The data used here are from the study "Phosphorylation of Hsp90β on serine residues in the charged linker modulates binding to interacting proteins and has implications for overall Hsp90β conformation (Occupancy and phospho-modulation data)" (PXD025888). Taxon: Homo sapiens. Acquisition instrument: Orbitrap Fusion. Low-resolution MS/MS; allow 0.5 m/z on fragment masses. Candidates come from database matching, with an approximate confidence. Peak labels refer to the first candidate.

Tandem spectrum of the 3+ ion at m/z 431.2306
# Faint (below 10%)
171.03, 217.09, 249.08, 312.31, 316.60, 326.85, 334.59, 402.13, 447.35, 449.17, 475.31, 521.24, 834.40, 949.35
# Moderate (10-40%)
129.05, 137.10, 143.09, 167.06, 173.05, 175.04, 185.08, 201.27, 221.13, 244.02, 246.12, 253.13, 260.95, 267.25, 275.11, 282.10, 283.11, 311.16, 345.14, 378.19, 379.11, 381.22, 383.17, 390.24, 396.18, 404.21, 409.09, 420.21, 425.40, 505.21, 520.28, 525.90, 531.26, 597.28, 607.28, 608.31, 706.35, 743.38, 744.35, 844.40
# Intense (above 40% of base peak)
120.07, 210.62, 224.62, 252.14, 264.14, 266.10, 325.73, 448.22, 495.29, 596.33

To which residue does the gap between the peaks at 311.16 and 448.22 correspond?
They sit 137.06 apart, and that matches histidine (H) (residue mass 137.06).

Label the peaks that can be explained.
185.08 (y1 +R[Label:13C(6)15N(4)]), 282.10 (y2 +P), 396.18 (y3 +N), 495.29 (y4 +V), 596.33 (y5 +T), 743.38 (y6 +F), 844.40 (y7 +T), 311.16 (b3 +R[Label:13C(6)15N(4)]SG), 448.22 (b4 +H), 224.62 (b4++), 275.11 (b5++ +T), 167.06 (y1-H2O), 264.14 (y2-H2O), 378.19 (y3-H2O), 531.26 (b5-H2O), 390.24 (b7-H2O++), 420.21 (a4), 425.40 (parent-H2O+++), 120.07 (Imm-F), 449.17 (b4 iso1), 597.28 (y5 iso1), 744.35 (y6 iso1)

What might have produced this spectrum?
R[Label:13C(6)15N(4)]SGHTFTVNPR[Label:13C(6)15N(4)]
Confidence in the match: 99%

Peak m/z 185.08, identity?
The peak at m/z 185.08 is y1: the last residue (R), charge 1+.

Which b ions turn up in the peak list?
b3, b4 and b5.

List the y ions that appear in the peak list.
y1, y2, y3, y4, y5, y6 and y7.

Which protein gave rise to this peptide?
Phostensin (PPP1R18, Q6NYC8), residues 467 to 477.